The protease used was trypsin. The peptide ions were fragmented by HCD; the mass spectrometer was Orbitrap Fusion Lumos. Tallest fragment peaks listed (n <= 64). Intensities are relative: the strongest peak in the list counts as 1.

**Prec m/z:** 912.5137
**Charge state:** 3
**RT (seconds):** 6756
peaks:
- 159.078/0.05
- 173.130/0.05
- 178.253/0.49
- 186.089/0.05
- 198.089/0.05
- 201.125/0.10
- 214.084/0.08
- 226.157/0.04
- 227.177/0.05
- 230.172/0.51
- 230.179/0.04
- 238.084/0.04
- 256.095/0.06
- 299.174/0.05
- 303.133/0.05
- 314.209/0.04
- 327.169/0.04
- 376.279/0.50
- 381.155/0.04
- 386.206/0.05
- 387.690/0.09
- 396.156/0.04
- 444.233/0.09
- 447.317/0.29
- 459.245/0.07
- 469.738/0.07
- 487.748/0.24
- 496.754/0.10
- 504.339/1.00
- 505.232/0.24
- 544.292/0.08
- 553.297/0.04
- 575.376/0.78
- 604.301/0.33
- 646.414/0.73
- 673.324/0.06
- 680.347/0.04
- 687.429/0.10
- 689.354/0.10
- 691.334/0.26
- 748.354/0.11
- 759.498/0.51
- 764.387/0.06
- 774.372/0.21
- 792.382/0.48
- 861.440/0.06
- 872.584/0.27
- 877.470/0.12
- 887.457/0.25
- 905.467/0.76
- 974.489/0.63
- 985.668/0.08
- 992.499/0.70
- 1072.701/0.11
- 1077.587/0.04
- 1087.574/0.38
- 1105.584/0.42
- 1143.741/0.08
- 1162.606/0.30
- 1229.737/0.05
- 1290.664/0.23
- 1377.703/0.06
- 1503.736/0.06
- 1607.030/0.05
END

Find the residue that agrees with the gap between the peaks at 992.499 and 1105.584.
The gap equals 113.085 and corresponds to leucine or isoleucine (L/I), which has a residue mass of 113.084.

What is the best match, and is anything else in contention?
[+229.1629]-C[+57.0215]DVSTISIGQSGSAASLLLAAGAK[+229.1629] (confidence 0.99)

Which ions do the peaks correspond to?
159.078  SA internal
173.130  IS-CO internal
186.089  GQ internal
201.125  IS internal
227.177  LL internal
230.172  whole tag
299.174  IGQ internal
303.133  SGSA internal
314.209  ISI internal
376.279  y1+
386.206  SIGQ internal
447.317  y2+
504.339  y3+
505.232  b2+
575.376  y4+
604.301  b3+
646.414  y5+
673.324  b4-H2O+
691.334  b4+
759.498  y6+
764.387  a5+
774.372  b5-H2O+
792.382  b5+
872.584  y7+
877.470  a6+
887.457  b6-H2O+
905.467  b6+
974.489  b7-H2O+
985.668  y8+
992.499  b7+
1072.701  y9+
1077.587  a8+
1087.574  b8-H2O+
1105.584  b8+
1143.741  y10+
1162.606  b9+
1290.664  b10+
1377.703  b11+
1503.736  b13-H2O+

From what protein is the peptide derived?
ATP-dependent Clp protease proteolytic subunit 1 (clpP1, Q250C6), residues 87 to 110.

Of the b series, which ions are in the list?
b2, b3, b4, b5, b6, b7, b8, b9, b10 and b11.

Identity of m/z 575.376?
Ion: y4+. m/z: 575.376. Corresponds to the last 4 residues (AGAK), charge 1+.